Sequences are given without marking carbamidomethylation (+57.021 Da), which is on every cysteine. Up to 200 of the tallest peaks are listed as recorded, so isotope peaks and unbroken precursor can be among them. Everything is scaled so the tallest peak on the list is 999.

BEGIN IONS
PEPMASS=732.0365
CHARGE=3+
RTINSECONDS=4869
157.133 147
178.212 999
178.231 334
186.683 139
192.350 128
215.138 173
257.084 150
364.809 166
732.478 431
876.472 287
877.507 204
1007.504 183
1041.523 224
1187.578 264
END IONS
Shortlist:
* ELNARPMEVFMCSVLK[GG]R 0.60
* anything else 0.40
Precursor neutral mass: 2193.088 Da
Identified fragments: a2 at 215.138 | y6 at 876.472 | y7 at 1007.504 | b10 at 1187.578

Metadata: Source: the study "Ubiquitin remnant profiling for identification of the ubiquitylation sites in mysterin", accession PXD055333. The biological material was derived from Homo sapiens. Recorded for this sample: strain: HEK293T; material: cells; genotype: mysterin RING finger and ATPase mutant (H4014N/K2426A/K2775A) overexpression; extract: K-ε-GG ubiquitin remnant peptide enrichment. The digestion used trypsin. Which instrument and fragmentation? Orbitrap Fusion Lumos and HCD.